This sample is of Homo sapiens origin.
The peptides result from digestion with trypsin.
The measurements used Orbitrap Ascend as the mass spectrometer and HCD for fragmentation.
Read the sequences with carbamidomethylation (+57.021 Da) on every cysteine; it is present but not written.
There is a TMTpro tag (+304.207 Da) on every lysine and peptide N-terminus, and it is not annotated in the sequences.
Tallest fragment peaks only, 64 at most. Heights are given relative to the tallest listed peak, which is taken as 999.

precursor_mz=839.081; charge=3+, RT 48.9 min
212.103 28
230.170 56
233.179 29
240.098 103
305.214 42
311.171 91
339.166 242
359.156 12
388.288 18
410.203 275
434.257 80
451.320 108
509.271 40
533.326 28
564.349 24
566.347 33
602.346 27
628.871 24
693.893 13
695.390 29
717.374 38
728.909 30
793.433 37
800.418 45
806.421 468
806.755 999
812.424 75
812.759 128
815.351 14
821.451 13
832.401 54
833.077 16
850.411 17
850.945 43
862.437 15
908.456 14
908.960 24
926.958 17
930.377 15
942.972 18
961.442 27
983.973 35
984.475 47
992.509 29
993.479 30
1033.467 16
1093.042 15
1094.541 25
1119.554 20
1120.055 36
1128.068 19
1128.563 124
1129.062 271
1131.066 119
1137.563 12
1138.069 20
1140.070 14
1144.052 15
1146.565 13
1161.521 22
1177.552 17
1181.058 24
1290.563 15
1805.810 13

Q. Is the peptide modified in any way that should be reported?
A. Yes. Modification(s): phosphorylation on S3.

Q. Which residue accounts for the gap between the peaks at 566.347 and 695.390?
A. Measured gap 129.043 versus residue mass 129.043: a match to glutamate (E).

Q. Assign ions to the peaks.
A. 451.320: y(1) +K; 566.347: y(2) +D; 695.390: y(3) +E; 564.349: y(4) 2+ +K; 628.871: y(5) 2+ +E; 728.909: y(7) 2+ +AE; 793.433: y(8) 2+ +E; 850.945: y(9) 2+ +D; 908.456: y(10) 2+ +D; 434.257: b(1) +E; 533.326: b(2) +V; 815.351: b(4) +S[Phospho]D; 930.377: b(5) +D; 942.972: y(11)-H3PO4 2+; 992.509: y(12)-H3PO4 2+; 602.346: b(3)-H3PO4; 717.374: b(4)-H3PO4; 832.401: b(5)-H3PO4; 961.442: b(6)-H3PO4; 1161.521: b(8)-H3PO4; 1290.563: b(9)-H3PO4; 983.973: b(12)-H3PO4 2+; 806.421: parent-H3PO4 3+; 833.077: parent-H2O 3+; 305.214: tag ion; 806.755: parent-H3PO4 3+ M+1; 908.960: y(10) 2+ M+1; 984.475: b(12)-H3PO4 2+ M+1

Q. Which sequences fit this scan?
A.
* EVS[Phospho]DDEAEEKEDK (confidence 99%)

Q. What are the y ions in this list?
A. y1, y2, y3, y4, y5, y7, y8, y9 and y10.

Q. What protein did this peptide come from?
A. Heat shock protein HSP 90-alpha (HSP90AA1, P07900), residues 229 to 241.

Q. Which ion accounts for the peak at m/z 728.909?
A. Ion y(7) 2+ is the peak at m/z 728.909: the last 7 residues (AEEKEDK), charge 2+.